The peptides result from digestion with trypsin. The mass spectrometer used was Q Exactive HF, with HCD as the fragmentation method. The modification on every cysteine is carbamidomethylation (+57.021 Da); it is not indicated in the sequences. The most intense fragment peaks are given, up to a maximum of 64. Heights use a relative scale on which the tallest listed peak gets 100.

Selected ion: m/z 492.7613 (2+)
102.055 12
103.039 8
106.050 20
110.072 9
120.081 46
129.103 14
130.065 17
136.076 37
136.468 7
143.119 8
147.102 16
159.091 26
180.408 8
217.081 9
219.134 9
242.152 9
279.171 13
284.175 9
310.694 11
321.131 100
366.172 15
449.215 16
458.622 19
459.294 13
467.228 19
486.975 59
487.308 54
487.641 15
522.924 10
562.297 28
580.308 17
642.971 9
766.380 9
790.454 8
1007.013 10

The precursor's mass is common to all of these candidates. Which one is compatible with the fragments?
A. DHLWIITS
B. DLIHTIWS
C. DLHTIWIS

C
Number of matched b and y ions: 2 for A, 2 for B and 6 for C.

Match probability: 0.98
Fragment matches: y1 (106.05), y2 (219.13), b3 (366.17), b4 (467.23), b5 (580.31), b6 (766.38), b4-18 (449.22), b5-18 (562.30), immonium H (110.07), immonium W (159.09)